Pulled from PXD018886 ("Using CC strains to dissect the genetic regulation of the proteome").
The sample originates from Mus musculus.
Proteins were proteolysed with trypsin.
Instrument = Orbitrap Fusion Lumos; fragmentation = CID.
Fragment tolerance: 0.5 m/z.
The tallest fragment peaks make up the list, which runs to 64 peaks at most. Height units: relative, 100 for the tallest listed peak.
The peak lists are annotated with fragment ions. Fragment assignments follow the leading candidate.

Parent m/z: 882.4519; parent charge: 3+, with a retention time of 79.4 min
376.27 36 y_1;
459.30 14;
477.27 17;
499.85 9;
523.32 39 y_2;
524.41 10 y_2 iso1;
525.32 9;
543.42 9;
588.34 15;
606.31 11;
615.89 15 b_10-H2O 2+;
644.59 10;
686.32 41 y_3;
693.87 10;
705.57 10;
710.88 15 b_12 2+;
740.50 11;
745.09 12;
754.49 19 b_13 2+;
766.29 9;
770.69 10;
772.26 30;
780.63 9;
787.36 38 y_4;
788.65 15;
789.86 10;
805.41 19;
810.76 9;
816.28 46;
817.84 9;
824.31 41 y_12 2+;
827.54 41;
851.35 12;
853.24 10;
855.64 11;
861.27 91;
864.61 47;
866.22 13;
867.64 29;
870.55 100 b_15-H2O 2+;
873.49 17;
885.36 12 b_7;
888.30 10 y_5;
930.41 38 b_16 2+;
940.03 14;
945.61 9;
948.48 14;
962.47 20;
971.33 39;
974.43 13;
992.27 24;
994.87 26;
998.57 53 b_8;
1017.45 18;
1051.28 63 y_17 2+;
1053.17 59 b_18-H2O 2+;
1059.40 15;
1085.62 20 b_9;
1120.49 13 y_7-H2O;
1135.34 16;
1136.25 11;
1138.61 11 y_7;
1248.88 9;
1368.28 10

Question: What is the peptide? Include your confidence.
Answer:
  [+229.1629]-LSDGGLLLSYDGSSYTTYM[+15.9949]K[+229.1629]: 0.99

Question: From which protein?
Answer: Acetyl-CoA carboxylase 1 (Acaca, Q5SWU9), residues 708 to 727.

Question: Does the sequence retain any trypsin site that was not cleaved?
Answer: None.

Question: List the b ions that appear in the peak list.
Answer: b7, b8, b9, b12, b13 and b16.

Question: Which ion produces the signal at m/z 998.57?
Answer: m/z 998.57 is identified as b_8, representing the first 8 residues (LSDGGLLL), charge 1+.